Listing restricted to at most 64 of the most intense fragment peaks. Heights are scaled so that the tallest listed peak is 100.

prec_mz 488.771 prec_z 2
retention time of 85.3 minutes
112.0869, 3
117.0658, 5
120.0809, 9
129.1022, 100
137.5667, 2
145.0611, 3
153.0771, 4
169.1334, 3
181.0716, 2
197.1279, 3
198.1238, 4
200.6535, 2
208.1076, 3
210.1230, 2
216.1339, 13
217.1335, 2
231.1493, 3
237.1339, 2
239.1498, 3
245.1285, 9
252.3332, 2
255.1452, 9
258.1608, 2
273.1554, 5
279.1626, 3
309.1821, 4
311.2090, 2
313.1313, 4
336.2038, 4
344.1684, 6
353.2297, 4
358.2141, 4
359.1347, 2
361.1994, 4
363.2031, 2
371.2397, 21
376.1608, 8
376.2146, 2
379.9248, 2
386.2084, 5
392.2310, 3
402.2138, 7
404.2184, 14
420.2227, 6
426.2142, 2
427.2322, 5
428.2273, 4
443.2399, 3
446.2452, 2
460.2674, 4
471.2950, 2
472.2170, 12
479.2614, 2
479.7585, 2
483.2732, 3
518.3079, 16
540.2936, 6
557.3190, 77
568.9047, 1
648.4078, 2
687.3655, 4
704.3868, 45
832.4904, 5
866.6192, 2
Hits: {"GSKFPVRW": 0.99}
Modified residues: none
Chemical formula: C47H69N13O10
Bonds covered: 5 of 7
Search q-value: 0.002
Neutral mass: 975.527 Da
Order taken from the database: G1-S2, R7-W8
What each peak is: 112.09 imm. R-17 | 117.07 a2 | 120.08 imm. F | 145.06 b2 | 169.13 internal PV-28 | 197.13 internal PV | 198.12 internal SK-18 | 216.13 internal SK | 217.13 internal FP-28 | 245.13 internal FP | 255.15 b3-18 | 273.16 b3 | 279.16 y4^2+ | 344.17 y2-17 | 353.23 internal PVR | 361.20 y2 | 363.20 internal SKF | 392.23 a4 | 402.21 b4-18 | 420.22 b4 | 443.24 y3-17 | 460.27 y3 | 479.76 parent-18^2+ | 540.29 y4-17 | 557.32 y4 | 687.37 y5-17 | 704.39 y5 | 832.49 y6

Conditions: The sample comes from Homo sapiens. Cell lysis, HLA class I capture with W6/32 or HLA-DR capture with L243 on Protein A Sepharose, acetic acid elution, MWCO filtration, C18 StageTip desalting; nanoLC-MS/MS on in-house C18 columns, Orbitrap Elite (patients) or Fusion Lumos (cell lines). Sample details: material: peripheral blood mononuclear cells; clinical group: acute myeloid leukemia; extract: HLA-bound peptides (immunoprecipitation). Peptides analyzed as is, no protease digest. Peptide fragmentation: HCD.